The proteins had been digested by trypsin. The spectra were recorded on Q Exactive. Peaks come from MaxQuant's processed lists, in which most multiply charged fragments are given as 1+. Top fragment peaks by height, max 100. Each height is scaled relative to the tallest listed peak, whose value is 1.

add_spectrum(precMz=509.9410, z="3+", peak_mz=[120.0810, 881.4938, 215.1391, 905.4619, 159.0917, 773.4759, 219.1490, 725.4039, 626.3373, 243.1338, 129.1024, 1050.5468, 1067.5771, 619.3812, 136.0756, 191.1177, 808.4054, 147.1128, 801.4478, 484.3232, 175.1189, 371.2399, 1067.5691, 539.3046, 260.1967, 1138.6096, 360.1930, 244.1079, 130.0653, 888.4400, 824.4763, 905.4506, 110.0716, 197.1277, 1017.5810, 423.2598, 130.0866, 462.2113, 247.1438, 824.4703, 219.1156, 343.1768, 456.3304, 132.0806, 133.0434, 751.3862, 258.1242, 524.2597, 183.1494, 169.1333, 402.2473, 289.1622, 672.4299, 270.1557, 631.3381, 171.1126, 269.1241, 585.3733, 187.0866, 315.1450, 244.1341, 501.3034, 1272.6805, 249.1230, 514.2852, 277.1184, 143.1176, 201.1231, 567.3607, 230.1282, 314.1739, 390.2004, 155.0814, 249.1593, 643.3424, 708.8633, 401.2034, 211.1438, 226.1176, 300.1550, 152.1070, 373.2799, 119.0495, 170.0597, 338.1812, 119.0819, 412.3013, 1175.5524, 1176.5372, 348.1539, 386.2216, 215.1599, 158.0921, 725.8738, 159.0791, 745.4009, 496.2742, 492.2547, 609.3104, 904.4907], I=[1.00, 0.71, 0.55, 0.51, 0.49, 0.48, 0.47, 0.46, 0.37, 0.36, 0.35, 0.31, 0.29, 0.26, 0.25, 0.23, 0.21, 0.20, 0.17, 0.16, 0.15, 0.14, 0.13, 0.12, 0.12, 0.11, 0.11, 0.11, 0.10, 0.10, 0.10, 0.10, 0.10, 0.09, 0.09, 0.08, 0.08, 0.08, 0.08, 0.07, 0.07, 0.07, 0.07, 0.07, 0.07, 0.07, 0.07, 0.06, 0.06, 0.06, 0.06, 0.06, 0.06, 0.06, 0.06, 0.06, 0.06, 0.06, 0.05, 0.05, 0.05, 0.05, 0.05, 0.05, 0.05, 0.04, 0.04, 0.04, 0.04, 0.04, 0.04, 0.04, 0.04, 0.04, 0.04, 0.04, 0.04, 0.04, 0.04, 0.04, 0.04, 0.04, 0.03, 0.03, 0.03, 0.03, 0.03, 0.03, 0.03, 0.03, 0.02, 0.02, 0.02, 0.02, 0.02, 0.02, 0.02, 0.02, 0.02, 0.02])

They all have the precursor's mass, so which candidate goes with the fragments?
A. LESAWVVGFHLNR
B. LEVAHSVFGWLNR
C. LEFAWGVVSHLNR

Selected: C, LEFAWGVVSHLNR. Matched ions (b and y): 8 for A, 5 for B and 14 for C.

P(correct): 99%
Annotated peaks:
120.0810: imm. F
881.4938: y8
215.1391: a2
159.0917: imm. W
725.4039: y6
626.3373: y5
243.1338: b2
1050.5468: y9-NH3
1067.5771: y9
175.1189: y1
539.3046: y4
1138.6096: y10
244.1079: internal WG
824.4763: y7
110.0716: imm. H
462.2113: internal FAWG
343.1768: internal WGV
258.1242: internal AW
402.2473: y3
289.1622: y2
270.1557: y4++
315.1450: internal AWG
249.1230: internal EF-CO
277.1184: internal EF
230.1282: internal AW-CO
390.2004: b3
643.3424: y11++
338.1812: internal SHL
348.1539: internal EFA
158.0921: y1-NH3
609.3104: y5-NH3